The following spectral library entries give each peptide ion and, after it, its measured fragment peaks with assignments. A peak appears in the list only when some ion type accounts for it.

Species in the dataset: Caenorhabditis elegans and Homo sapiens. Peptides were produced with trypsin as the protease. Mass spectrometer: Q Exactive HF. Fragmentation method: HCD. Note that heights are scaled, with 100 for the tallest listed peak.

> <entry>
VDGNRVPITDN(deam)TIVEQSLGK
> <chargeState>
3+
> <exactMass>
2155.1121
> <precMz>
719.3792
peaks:
[183.15,37] <int. PI-CO>
[187.11,26] <a2>
[204.13,39] <y2>
[211.14,24] <int. PI>
[215.10,23] <b2>
[217.08,20] <int. TD>
[317.22,26] <y3>
[369.70,28] <b7^2>
[404.25,43] <y4>
[532.31,37] <y5>
[542.27,77] <b5>
[613.34,27] <a6>
[641.34,81] <b6>
[661.35,74] <y6>
[760.42,100] <y7>
[823.48,34] <a8>
[851.48,50] <b8>
[873.51,66] <y8>
[974.56,23] <y9>
[1067.55,32] <b10>
[1089.58,27] <y10>
[1204.61,23] <y11>
[1283.62,21] <b12>
[1305.66,23] <y12>
Est. probability: 0.98

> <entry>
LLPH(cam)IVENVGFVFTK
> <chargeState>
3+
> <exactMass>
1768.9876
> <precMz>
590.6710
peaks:
[129.10,18] <y1-H2O>
[130.09,12] <y1-NH3>
[147.11,23] <y1>
[177.10,7] <int. GF-CO>
[199.18,82] <a2>
[205.10,16] <int. GF>
[227.18,16] <b2>
[230.15,8] <y2-H2O>
[248.16,36] <y2>
[264.15,7] <int. PH(cam)-CO>
[292.14,100] <int. PH(cam)>
[304.17,27] <int. VGF>
[308.17,8] <int. H(cam)I>
[377.22,8] <y3-H2O>
[395.23,41] <y3>
[405.23,21] <int. LPH(cam)>
[494.30,16] <y4>
[504.29,14] <int. PH(cam)IV>
[518.31,14] <b4>
[631.39,10] <b5>
[633.34,17] <int. PH(cam)IVE>
[641.37,11] <y5>
[698.39,47] <y6>
[723.89,6] <y12^2>
[730.47,7] <b6>
[747.38,25] <int. PH(cam)IVEN>
[772.42,6] <y13^2>
[859.51,10] <b7>
[973.55,15] <b8>
[1139.61,7] <y10>
Est. probability: 0.90